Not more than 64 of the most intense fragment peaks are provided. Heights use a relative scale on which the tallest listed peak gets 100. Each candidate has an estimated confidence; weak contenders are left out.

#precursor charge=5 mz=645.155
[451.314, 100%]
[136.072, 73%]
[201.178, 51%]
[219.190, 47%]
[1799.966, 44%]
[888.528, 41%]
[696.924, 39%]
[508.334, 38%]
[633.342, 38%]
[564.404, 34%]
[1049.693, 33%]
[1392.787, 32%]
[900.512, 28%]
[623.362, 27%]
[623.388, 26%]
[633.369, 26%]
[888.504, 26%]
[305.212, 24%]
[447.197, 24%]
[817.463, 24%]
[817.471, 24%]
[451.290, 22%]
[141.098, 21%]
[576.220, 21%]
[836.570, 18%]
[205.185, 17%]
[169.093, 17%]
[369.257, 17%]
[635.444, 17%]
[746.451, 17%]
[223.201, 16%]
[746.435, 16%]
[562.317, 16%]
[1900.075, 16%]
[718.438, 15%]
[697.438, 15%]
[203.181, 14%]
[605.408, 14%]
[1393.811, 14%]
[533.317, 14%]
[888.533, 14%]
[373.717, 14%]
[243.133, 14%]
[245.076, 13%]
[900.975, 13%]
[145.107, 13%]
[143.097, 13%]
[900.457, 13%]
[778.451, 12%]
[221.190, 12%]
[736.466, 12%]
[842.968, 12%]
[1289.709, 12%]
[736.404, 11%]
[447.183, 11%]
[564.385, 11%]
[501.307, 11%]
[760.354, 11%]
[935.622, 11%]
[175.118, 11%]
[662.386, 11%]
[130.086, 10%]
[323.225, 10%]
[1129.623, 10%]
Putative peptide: [iTRAQ8plex]-K[iTRAQ8plex]VVNIDDYEDVPAYDELALK[iTRAQ8plex]
Posterior probability: 99%
Formula: C125[13C]21H233N32[15N]3O45
Precursor neutral mass: 3220.739 Da
Residues the ladder does not order: V3-N4, I5-D7, P12-L17
Ion assignments: 305.212 (tag ion) | 369.257 (b1++) | 451.314 (y1) | 564.404 (y2) | 635.444 (y3) | 662.386 (y9++) | 696.924 (b7++) | 778.451 (b8++) | 836.570 (b2) | 842.968 (b9++) | 1049.693 (b4) | 1799.966 (b10)

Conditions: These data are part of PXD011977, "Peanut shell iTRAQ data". Species of origin: Arachis hypogaea. Recorded for this sample: run type: fraction series; material: shell; extract: high-pH reversed-phase peptide fraction; itraq channels: mixed treatment conditions. The proteins had been digested by trypsin. The spectra were recorded on TripleTOF 5600.